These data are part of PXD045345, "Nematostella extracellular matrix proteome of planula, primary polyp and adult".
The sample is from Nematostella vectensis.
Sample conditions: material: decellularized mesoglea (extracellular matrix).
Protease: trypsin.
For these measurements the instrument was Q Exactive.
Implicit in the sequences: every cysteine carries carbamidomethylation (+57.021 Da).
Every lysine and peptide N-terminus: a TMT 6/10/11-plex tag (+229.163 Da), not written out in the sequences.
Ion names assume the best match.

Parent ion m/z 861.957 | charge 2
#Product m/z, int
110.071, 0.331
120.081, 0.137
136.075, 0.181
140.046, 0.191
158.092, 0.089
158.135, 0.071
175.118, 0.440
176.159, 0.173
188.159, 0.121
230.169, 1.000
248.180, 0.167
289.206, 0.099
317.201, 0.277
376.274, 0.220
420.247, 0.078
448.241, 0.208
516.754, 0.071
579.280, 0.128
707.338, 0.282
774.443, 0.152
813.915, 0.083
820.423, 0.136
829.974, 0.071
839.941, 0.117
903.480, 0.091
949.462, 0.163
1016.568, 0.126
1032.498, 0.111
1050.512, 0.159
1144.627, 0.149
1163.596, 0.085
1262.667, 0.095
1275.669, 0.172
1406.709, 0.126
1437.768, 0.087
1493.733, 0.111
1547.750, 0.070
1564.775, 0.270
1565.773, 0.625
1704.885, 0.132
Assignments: y1-NH3 158.092, y1 175.118, whole tag 230.169, a1 289.206, b1 317.201, a2 420.247, b2 448.241, b3 579.280, b4 707.338, y7 774.443, b5 820.423, y8 903.480, b6 949.462, y9 1016.568, b7-H2O 1032.498, b7 1050.512, y10 1144.627, b8 1163.596, b9 1262.667, y11 1275.669, y12 1406.709
Rank 1: SMMQLETLVNATR - very strong, 99%
Modified residues: only the fixed ones
Molecular formula: C69[13C]4H128N19[15N]O23S2
Matched intensity: 56%
Protein: Tetratricopeptide repeat protein 27 (NEMVEDRAFT_v1g180393, A7RP58)
Protein positions: 172-184
Protein's organism: Nematostella vectensis
Residues the ladder does not order: N10-T12